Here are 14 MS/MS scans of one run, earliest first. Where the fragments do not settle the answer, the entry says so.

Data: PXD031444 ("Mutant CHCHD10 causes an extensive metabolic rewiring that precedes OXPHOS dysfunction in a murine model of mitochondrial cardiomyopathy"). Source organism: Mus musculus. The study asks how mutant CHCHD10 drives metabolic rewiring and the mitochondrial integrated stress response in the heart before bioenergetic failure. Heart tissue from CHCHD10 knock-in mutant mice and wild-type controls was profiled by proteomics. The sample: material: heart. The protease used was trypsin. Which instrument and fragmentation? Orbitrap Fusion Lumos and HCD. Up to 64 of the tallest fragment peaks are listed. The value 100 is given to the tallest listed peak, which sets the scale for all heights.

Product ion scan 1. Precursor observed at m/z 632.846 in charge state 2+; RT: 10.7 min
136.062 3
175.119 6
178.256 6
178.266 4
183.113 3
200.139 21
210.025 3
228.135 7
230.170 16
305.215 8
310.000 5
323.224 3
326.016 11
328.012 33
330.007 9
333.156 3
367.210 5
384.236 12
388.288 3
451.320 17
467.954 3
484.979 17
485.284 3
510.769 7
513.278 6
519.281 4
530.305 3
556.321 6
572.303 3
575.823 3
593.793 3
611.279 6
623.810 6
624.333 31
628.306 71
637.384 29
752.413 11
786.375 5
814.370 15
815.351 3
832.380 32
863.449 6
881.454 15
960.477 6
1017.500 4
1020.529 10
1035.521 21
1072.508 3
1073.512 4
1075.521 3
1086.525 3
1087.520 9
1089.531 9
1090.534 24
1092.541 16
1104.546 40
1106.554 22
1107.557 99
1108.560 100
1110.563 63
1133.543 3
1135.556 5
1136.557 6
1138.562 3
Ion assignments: 451.320 is y1 +K[+304.2071]; 637.384 is y3 +GE; 752.413 is y4 +D; 881.454 is y5 +E; 519.281 is y6(2+) +R; 575.823 is y7(2+) +L; 228.135 is b2 +NL; 384.236 is b3 +R; 513.278 is b4 +E; 628.306 is b5 +D; 814.370 is b7 +GE; 863.449 is y5-H2O; 1020.529 is y6-NH3; 510.769 is y6-NH3(2+); 367.210 is b3-NH3; 611.279 is b5-NH3; 200.139 is a2; 485.284 is a4; 786.375 is a7; 624.333 is p-NH3(2+); 305.215 is cleaved tag
Best candidate: NLREDGEK[+304.2071] [99%]
Modified residues: a TMTpro tag on K8 | Elemental formula: C46[13C]7H90N14[15N]2O19 | Bond coverage: 6 of 7

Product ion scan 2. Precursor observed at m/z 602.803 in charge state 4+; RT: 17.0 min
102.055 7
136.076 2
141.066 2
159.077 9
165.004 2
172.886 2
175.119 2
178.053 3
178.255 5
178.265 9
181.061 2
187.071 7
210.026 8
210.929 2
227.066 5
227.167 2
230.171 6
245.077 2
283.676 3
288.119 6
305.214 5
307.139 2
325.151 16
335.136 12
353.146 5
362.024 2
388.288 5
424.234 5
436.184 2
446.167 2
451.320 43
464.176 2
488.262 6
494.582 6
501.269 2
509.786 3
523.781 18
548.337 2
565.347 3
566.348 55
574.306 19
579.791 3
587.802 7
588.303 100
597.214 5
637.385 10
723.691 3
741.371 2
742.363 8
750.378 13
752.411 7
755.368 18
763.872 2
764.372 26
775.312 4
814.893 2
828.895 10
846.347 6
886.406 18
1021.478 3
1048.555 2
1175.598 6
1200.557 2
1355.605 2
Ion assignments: 451.320 is y1 +K[+304.2071]; 566.348 is y2 +D; 283.676 is y2(2+); 637.385 is y3 +A; 752.411 is y4 +D; 424.234 is b4(2+); 488.262 is b5(2+) +Q; 523.781 is b6(2+) +A; 1175.598 is b7 +E; 588.303 is b7(2+); 764.372 is b11(2+); 828.895 is b12(2+) +E; 886.406 is b13(2+) +D; 548.337 is y2-H2O; 579.791 is b7-NH3(2+); 755.368 is b11-H2O(2+); 141.066 is int(GT-H2O); 159.077 is int(GT); 187.071 is int(DA); 227.066 is int(ED-H2O); 245.077 is int(ED); 288.119 is int(GTE); 353.146 is int(PD[-18.0106]GT); 597.214 is int(PD[-18.0106]GTED); 102.055 is imm(E); 305.214 is cleaved tag
Best candidate: [+304.2071]-QREEQAEPD[-18.0106]GTEDADK[+304.2071] [45%]; alternatively [+304.2071]-QREEQAEPDGT[-18.0106]EDADK[+304.2071] [40%]
Source protein: Myosin-6 (Myh6, Q02566)

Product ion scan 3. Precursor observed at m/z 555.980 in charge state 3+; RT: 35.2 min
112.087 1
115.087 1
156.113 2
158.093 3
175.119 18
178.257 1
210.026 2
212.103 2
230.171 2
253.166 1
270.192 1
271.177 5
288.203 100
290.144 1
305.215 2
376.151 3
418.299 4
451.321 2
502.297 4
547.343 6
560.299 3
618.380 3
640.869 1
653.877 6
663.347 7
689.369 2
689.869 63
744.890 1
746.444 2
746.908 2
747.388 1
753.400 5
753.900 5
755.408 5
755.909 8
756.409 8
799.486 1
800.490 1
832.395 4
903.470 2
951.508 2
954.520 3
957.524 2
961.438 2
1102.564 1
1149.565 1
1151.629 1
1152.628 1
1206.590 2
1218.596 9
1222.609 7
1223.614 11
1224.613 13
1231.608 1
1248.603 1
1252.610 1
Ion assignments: 175.119 is y1 +R; 288.203 is y2 +I; 663.347 is y5 +P[+15.9949]FD; 560.299 is y9(2+); 418.299 is b1 +[+304.2071]-L; 547.343 is b2 +E; 618.380 is b3 +A; 746.444 is b4 +Q; 502.297 is b6(2+) +TR; 689.869 is b9(2+) +P[+15.9949]FD; 158.093 is y1-NH3; 270.192 is y2-H2O; 271.177 is y2-NH3; 903.470 is y7-NH3; 1102.564 is y9-NH3; 1231.608 is y10-NH3; 376.151 is int(P[+15.9949]FD); 112.087 is imm(R-NH3); 305.215 is cleaved tag
Best candidate: [+304.2071]-LEAQTRP[+15.9949]FDIR [70%]

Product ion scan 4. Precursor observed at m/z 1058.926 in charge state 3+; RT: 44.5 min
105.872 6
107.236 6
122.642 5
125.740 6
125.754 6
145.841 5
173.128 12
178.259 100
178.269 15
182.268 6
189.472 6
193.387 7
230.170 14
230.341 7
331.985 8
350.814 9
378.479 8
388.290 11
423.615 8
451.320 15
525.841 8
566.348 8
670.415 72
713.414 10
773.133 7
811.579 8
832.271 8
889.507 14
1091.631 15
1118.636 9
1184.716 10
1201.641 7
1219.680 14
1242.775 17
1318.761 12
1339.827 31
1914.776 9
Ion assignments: 451.320 is y1 +K[+304.2071]; 566.348 is y2 +D; 713.414 is y3 +F; 1242.775 is y5 +PK[+304.2071]; 1339.827 is y6 +P; 670.415 is y6(2+); 1091.631 is b7; 1219.680 is b8 +Q; 1318.761 is b9 +V; 173.128 is a2; 889.507 is int(PPK[+304.2071]FD)
Best candidate: TVTIK[+304.2071]EDQVM[+15.9949]QQNPPK[+304.2071]FDK[+304.2071] [90%]
Modified residues: a TMTpro tag on K5, oxidation on M10, a TMTpro tag on K16 and a TMTpro tag on K19 | Elemental formula: C122[13C]21H235N29[15N]6O42S | Bond coverage: 8 of 18 | Source protein: Myosin-6 (Myh6, Q02566)

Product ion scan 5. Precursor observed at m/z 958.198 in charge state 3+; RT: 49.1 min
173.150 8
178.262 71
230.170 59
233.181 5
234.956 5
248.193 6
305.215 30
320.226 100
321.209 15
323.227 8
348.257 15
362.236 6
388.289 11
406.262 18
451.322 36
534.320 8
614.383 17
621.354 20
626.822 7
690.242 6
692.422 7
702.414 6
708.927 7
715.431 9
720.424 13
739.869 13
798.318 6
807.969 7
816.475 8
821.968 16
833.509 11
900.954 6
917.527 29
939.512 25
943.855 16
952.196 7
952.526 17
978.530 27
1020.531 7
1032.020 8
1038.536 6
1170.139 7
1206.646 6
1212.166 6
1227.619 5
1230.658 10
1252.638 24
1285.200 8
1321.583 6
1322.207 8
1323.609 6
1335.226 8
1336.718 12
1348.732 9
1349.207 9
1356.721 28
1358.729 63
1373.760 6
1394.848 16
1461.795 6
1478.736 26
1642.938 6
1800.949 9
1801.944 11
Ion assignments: 451.322 is y1 +K[+304.2071]; 614.383 is y2 +Y; 715.431 is y3 +T; 816.475 is y4 +T; 917.527 is y5 +T; 1230.658 is y8 +PTD; 1478.736 is y10 +PE[+21.9819]; 739.869 is y10(2+); 1020.531 is y12(2+) +K[+304.2071]E; 1170.139 is y15(2+) +SVL; 406.262 is b1 +[+304.2071]-T; 534.320 is b2 +Q; 621.354 is b3 +S; 720.424 is b4 +V; 833.509 is b5 +L; 1394.848 is b7 +K[+304.2071]E; 1642.938 is b9 +PE[+21.9819]; 821.968 is b9(2+); 978.530 is b12(2+) +PTD; 702.414 is b4-H2O; 692.422 is a4; 952.196 is p-H2O(3+); 952.526 is p-NH3(3+); 305.215 is cleaved tag
Best candidate: [+304.2071]-TQSVLK[+304.2071]EPEPTDTTTYK[+304.2071] with a sodium ion in place of a proton (+21.982 Da) (unlocalised) [90%]
Source protein: NADH dehydrogenase [ubiquinone] flavoprotein 3, mitochondrial (Ndufv3, Q8BK30)

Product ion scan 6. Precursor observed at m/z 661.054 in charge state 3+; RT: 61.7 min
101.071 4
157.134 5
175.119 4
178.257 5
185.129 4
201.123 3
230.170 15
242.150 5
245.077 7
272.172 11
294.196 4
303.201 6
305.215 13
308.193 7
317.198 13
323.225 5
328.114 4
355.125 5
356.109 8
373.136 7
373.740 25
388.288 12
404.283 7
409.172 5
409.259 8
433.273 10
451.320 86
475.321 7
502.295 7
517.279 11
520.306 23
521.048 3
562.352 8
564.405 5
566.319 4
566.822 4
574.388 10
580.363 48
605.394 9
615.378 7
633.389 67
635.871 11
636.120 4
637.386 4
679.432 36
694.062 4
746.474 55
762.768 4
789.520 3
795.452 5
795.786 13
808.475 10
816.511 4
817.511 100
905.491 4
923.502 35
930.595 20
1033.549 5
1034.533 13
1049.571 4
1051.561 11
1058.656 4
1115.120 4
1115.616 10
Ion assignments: 451.320 is y1 +K[+304.2071]; 580.363 is y2 +E; 679.432 is y3 +V; 808.475 is y4 +E; 923.502 is y5 +N[+0.9840]; 1051.561 is y6 +Q; 433.273 is b1 +[+304.2071]-Q; 520.306 is b2 +S; 633.389 is b3 +I; 746.474 is b4 +L; 817.511 is b5 +A; 930.595 is b6 +I; 1058.656 is b7 +Q; 562.352 is y2-H2O; 905.491 is y5-H2O; 1033.549 is y6-H2O; 1034.533 is y6-NH3; 517.279 is y6-H2O(2+); 502.295 is b2-H2O; 615.378 is b3-H2O; 605.394 is a3; 789.520 is a5; 157.134 is int(LA-CO); 185.129 is int(LA); 201.123 is int(SI); 242.150 is int(IQ); 245.077 is int(N[+0.9840]E); 355.125 is int(QN[+0.9840]E-H2O); 373.136 is int(QN[+0.9840]E); 101.071 is imm(Q); 305.215 is cleaved tag
Best candidate: [+304.2071]-QSILAIQN[+0.9840]EVEK[+304.2071] [99%]
Modified residues: a TMTpro tag on the N-terminus, deamidation on N8 and a TMTpro tag on K12 | Elemental formula: C75[13C]14H151N17[15N]4O28 | Bond coverage: 11 of 11 | Source protein: Alpha-actinin-2 (Actn2, Q9JI91)

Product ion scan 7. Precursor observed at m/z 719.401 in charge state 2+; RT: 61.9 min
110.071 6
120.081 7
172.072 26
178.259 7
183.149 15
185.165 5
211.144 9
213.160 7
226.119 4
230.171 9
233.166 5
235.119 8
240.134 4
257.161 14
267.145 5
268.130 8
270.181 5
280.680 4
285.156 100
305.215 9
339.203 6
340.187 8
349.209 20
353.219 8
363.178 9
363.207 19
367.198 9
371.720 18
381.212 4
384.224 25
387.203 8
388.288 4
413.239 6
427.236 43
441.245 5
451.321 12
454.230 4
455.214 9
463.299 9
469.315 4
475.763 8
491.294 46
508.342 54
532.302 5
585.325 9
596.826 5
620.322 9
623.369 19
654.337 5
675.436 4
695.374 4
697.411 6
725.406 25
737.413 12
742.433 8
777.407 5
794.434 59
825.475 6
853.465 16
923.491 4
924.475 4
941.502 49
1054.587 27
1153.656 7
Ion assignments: 451.321 is y1 +K[+304.2071]; 508.342 is y2 +G; 623.369 is y3 +D; 737.413 is y4 +N; 794.434 is y5 +G; 941.502 is y6 +F; 1054.587 is y7 +L; 1153.656 is y8 +V; 172.072 is b2 +NG; 285.156 is b3 +L; 384.224 is b4 +V; 777.407 is y5-NH3; 923.491 is y6-H2O; 924.475 is y6-NH3; 267.145 is b3-H2O; 268.130 is b3-NH3; 367.198 is b4-NH3; 257.161 is a3; 185.165 is int(LV-CO); 213.160 is int(LV); 270.181 is int(GLV); 120.081 is imm(F); 305.215 is cleaved tag
Best candidate: NGLVLFGNDGK[+304.2071] [90%]
Modified residues: a TMTpro tag on K11 | Elemental formula: C58[13C]7H105N15[15N]2O19 | Bond coverage: 9 of 10 | Source protein: Mitochondrial 10-formyltetrahydrofolate dehydrogenase (Aldh1l2, Q8K009)

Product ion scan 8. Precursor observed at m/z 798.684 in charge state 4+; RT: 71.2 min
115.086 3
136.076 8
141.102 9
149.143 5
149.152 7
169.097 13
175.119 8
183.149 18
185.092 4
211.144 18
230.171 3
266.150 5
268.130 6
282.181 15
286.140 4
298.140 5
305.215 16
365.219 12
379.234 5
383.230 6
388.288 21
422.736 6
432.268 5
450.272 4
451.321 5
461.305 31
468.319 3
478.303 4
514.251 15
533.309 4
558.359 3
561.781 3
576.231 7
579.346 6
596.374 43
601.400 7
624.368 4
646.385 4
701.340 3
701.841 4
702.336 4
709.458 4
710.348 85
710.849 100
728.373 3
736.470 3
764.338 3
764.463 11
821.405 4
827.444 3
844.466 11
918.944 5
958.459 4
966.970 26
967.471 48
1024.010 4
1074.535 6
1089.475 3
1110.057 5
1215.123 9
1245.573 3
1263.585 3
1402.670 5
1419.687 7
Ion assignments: 175.119 is y1 +R; 432.268 is y3 +TR; 844.466 is y7; 422.736 is y7(2+); 561.781 is y9(2+) +YD; 1419.687 is y12 +PAE; 710.348 is y12(2+); 966.970 is y17(2+); 596.374 is b2 +YK[+304.2071]; 764.463 is b4 +PA; 728.373 is y6-NH3; 827.444 is y7-NH3; 1402.670 is y12-NH3; 701.340 is y12-H2O(2+); 701.841 is y12-NH3(2+); 958.459 is y17-NH3(2+); 579.346 is b2-NH3; 736.470 is a4; 266.150 is int(PAP); 268.130 is int(PST-H2O); 282.181 is int(APL); 286.140 is int(PST); 298.140 is int(PAE); 379.234 is int(PAPL); 383.230 is int(PLAT); 450.272 is int(PAPLA); 514.251 is int(PSTLD); 576.231 is int(PAEYD); 601.400 is int(K[+304.2071]PA); 136.076 is imm(Y); 305.215 is cleaved tag; 702.336 is y12-NH3(2+) iso1; 710.849 is y12(2+) iso1; 967.471 is y17(2+) iso1
Best candidate: YK[+304.2071]PAPLATLPSTLDPAEYDVSPETRR [90%]
Modified residues: a TMTpro tag on K2 | Elemental formula: C137[13C]7H228N34[15N]2O45 | Bond coverage: 8 of 25 | Source protein: NADH dehydrogenase [ubiquinone] 1 beta subcomplex subunit 4 (Ndufb4, Q9CQC7)

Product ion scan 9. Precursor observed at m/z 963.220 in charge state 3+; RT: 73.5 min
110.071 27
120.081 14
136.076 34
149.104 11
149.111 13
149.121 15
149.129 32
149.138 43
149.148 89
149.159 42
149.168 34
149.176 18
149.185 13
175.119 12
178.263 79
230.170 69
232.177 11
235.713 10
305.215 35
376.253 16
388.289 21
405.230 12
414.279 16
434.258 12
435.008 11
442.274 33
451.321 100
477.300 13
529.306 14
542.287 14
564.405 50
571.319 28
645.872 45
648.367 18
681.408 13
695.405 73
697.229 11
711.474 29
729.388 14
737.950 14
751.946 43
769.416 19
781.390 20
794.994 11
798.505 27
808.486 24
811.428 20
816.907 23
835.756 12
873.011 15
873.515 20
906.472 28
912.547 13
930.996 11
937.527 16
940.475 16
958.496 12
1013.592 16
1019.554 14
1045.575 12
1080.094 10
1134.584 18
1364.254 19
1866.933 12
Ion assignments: 451.321 is y1 +K[+304.2071]; 564.405 is y2 +L; 711.474 is y3 +F; 798.505 is y4 +S; 912.547 is y5 +N; 1013.592 is y6 +T; 442.274 is b1 +[+304.2071]-H; 529.306 is b2 +S; 729.388 is b4 +AE; 645.872 is b6(2+) +K[+304.2071]E; 695.405 is b7(2+) +V; 751.946 is b8(2+) +L; 808.486 is b9(2+) +L; 873.011 is b10(2+) +E; 937.527 is b11(2+) +E; 414.279 is a1; 110.071 is imm(H); 120.081 is imm(F); 305.215 is cleaved tag; 873.515 is b10(2+) iso1
Best candidate: [+304.2071]-HSAEK[+304.2071]EVLLEETNSFLK[+304.2071] at M+1 [99%]
Modified residues: a TMTpro tag on the N-terminus, a TMTpro tag on K5 and a TMTpro tag on K17 | Elemental formula: C111[13C]21H215N25[15N]6O39 | Bond coverage: 14 of 16 | Source protein: Myocardial zonula adherens protein (Myzap, Q3UIJ9)

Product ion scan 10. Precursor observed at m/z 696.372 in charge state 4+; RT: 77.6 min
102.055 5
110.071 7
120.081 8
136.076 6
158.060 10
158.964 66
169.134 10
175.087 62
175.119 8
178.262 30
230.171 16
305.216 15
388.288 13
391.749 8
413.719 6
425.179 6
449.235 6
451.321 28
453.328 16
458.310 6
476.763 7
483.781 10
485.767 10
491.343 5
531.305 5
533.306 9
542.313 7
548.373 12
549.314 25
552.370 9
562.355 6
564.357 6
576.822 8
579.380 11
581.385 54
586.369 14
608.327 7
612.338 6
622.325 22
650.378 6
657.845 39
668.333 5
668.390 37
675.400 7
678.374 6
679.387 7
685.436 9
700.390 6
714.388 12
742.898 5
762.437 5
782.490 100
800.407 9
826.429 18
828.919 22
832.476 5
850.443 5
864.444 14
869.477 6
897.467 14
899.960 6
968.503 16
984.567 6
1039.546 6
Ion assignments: 175.119 is y1 +R; 458.310 is y4 +GLI; 586.369 is y5 +Q; 685.436 is y6 +V; 782.490 is y7 +P; 391.749 is y7(2+); 984.567 is y8 +W[+15.9949]; 850.443 is y16(2+); 675.400 is b3 +[+304.2071]-QIE; 869.477 is b5 +GH; 485.767 is b6(2+) +T; 542.313 is b7(2+) +I; 622.325 is b8(2+) +C[+57.0215]; 657.845 is b9(2+) +A; 714.388 is b10(2+) +L; 742.898 is b11(2+) +G; 800.407 is b12(2+) +D; 828.919 is b13(2+) +G; 864.444 is b14(2+) +A; 899.960 is b15(2+) +A; 476.763 is b6-H2O(2+); 533.306 is b7-H2O(2+); 425.179 is int(EGHT); 102.055 is imm(E); 110.071 is imm(H); 305.216 is cleaved tag
Best candidate: [+304.2071]-QIEGHTIC[+57.0215]ALGDGAAW[+15.9949]PVQGLIR [90%]
Modified residues: a TMTpro tag on the N-terminus, carbamidomethylation on C8 and oxidation on W16 | Elemental formula: C116[13C]7H197N33[15N]2O36S | Bond coverage: 17 of 22 | Source protein: NADH dehydrogenase [ubiquinone] flavoprotein 1, mitochondrial (Ndufv1, Q91YT0)

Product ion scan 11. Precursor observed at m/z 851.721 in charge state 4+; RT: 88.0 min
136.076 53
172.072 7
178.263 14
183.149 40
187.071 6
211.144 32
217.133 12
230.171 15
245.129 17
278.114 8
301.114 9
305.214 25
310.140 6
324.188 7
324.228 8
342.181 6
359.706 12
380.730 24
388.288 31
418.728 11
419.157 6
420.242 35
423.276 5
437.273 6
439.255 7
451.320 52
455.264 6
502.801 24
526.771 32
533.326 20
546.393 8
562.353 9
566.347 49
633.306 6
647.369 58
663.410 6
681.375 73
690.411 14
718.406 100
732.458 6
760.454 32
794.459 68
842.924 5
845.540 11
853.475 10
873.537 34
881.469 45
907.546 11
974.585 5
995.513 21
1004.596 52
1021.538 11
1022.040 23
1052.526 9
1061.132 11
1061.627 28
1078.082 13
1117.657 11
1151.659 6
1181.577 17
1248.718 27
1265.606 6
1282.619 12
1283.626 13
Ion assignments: 451.320 is y1 +K[+304.2071]; 566.347 is y2 +D; 681.375 is y3 +D; 794.459 is y4 +I; 907.546 is y5 +I; 1004.596 is y6 +P; 502.801 is y6(2+); 1151.659 is y7 +F; 1248.718 is y8 +P; 1061.132 is y13(2+); 420.242 is b1 +[+304.2071]-D; 533.326 is b2 +I; 647.369 is b3 +N; 718.406 is b4 +A; 881.469 is b5 +Y; 995.513 is b6 +N; 1052.526 is b7 +G; 1181.577 is b8 +E; 1282.619 is b9 +T; 1021.538 is b13(2+); 1078.082 is b14(2+) +L; 1265.606 is b9-NH3; 690.411 is a4; 853.475 is a5; 172.072 is int(NG); 183.149 is int(LP-CO); 187.071 is int(GE); 211.144 is int(LP); 217.133 is int(PF-CO); 245.129 is int(PF); 278.114 is int(YN); 301.114 is int(NGE); 324.228 is int(PII); 342.181 is int(PFP); 439.255 is int(PIID); 455.264 is int(LPFP); 546.393 is int(K[+304.2071]L); 562.353 is int(EK[+304.2071]); 760.454 is int(PTEK[+304.2071]); 873.537 is int(PTEK[+304.2071]L); 136.076 is imm(Y); 305.214 is cleaved tag; 1022.040 is b13(2+) iso1; 1061.627 is y13(2+) iso1; 1283.626 is b9 iso1
Best candidate: [+304.2071]-DINAYNGETPTEK[+304.2071]LPFPIIDDK[+304.2071] at M+1 [99%]
Modified residues: a TMTpro tag on the N-terminus, a TMTpro tag on K13 and a TMTpro tag on K22 | Elemental formula: C136[13C]21H247N29[15N]6O47 | Bond coverage: 18 of 21 | Source protein: Peroxiredoxin-6 (Prdx6, O08709)

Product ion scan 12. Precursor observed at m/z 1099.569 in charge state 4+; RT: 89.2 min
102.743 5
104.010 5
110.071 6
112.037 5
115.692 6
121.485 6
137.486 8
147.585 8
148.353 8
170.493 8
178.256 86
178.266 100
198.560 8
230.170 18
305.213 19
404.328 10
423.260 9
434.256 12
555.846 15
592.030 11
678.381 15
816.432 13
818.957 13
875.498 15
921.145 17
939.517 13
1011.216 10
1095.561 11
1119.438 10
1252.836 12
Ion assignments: 434.256 is b1 +[+304.2071]-E; 678.381 is b3 +LM; 555.846 is b4(2+) +K[+304.2071]; 818.957 is b8(2+); 875.498 is b9(2+) +L; 939.517 is b10(2+) +Q; 110.071 is imm(H); 305.213 is cleaved tag
Best candidate: [+304.2071]-ELMK[+304.2071]PWQDLQGEIETHTDIYHNLDENGQK[+304.2071] at M+1 [25%]; alternatively [+304.2071]-ELMK[+304.2071]PWQDLQGEIETHTDIYHNLDEN[+0.9840]GQK[+304.2071] [20%]; alternatively [+304.2071]-ELMK[+304.2071]PWQDLQGEIETHTDIYHN[+0.9840]LDENGQK[+304.2071] [10%]

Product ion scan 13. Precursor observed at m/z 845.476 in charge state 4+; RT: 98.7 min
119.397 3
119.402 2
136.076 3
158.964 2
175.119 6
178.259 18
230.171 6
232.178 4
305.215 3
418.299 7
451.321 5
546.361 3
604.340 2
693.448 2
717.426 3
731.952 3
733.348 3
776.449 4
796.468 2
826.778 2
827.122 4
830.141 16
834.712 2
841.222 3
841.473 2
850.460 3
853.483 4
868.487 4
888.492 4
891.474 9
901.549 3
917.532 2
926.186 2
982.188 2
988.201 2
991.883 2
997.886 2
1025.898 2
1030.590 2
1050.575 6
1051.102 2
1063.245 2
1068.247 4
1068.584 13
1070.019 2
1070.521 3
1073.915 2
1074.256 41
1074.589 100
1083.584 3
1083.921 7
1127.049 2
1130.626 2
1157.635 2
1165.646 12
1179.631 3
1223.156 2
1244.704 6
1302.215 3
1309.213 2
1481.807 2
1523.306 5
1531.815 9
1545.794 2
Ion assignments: 175.119 is y1 +R; 604.340 is y5; 717.426 is y6 +I; 901.549 is y8 +AL; 1030.590 is y9 +E; 731.952 is y10(2+) +K[+304.2071]; 796.468 is y11(2+) +E; 917.532 is y13(2+) +LE; 1244.704 is y19(2+); 830.141 is y19(3+); 1302.215 is y20(2+) +N[+0.9840]; 868.487 is y20(3+); 418.299 is b1 +[+304.2071]-L; 546.361 is b2 +Q; 776.449 is b4 +TE; 891.474 is b5 +N[+0.9840]; 826.778 is b16(3+); 850.460 is b17(3+) +A; 1051.102 is y15-NH3(2+); 841.222 is p-NH3(4+); 305.215 is cleaved tag; 841.473 is p-NH3(4+) iso1
Best candidate: [+304.2071]-LQTEN[+0.9840]GELARQLEEK[+304.2071]EALISQLTR [99%]
Modified residues: a TMTpro tag on the N-terminus, deamidation on N5 and a TMTpro tag on K15 | Elemental formula: C133[13C]14H250N36[15N]4O49 | Bond coverage: 13 of 23 | Source protein: Myosin-6 (Myh6, Q02566)

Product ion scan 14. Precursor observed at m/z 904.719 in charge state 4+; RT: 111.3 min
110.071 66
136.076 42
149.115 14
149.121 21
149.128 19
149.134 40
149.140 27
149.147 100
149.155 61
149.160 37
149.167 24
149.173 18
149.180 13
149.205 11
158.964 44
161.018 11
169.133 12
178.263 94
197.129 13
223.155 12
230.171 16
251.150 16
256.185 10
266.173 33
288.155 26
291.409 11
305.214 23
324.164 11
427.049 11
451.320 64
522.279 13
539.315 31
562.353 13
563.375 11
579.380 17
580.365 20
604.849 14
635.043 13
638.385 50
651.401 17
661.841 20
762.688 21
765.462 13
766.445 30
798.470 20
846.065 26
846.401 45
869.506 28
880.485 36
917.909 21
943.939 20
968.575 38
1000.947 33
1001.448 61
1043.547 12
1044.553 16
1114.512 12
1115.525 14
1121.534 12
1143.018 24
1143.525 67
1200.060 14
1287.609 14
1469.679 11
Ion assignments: 451.320 is y1 +K[+304.2071]; 580.365 is y2 +E; 651.401 is y3 +A; 798.470 is y4 +F; 869.506 is y5 +A; 968.575 is y6 +V; 661.841 is b8(2+); 1000.947 is b13(2+); 1114.512 is b15(2+) +LN; 1143.018 is b16(2+) +G; 562.353 is y2-H2O; 110.071 is imm(H); 305.214 is cleaved tag; 1001.448 is b13(2+) iso1
Best candidate: [+304.2071]-LRPEDMFETW[+31.9898]EDDLNGIHIVAFAEK[+304.2071] [35%]